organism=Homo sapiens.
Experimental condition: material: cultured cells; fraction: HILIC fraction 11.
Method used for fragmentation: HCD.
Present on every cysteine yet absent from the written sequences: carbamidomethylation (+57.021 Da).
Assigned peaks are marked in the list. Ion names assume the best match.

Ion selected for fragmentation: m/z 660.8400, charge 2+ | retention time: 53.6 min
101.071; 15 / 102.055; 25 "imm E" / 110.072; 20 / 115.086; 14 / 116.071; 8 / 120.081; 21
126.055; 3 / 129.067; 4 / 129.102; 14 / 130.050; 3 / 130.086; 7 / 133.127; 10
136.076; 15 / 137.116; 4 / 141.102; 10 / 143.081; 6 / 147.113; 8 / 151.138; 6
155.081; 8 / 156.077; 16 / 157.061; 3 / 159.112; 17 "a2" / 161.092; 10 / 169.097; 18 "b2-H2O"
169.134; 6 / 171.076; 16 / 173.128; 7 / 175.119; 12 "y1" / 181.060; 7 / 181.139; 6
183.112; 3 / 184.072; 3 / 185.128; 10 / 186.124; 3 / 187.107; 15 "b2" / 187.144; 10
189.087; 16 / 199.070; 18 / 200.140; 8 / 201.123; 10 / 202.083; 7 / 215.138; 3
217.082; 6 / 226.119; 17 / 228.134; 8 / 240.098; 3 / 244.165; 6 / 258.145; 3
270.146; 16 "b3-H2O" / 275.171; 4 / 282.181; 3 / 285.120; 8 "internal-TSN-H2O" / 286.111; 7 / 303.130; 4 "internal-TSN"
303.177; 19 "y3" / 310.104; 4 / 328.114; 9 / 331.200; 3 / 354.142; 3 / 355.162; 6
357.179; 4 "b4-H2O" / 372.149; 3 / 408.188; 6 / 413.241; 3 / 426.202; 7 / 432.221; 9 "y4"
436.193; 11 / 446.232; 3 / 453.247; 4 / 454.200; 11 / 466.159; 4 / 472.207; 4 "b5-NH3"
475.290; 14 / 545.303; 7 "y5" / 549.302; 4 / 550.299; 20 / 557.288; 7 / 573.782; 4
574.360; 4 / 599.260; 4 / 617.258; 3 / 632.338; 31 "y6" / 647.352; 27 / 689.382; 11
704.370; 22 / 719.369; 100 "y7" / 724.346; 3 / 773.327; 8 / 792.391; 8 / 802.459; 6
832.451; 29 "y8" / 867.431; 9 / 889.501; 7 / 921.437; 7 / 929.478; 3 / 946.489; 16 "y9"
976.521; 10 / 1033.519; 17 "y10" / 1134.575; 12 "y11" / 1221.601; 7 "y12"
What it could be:
1. VSTSNISSLEGAR | 0.99
Cleavages seen: 11 of 12
Species: Homo sapiens
Precursor neutral mass: 1319.665 Da
Order not shown by the fragments: G11-A12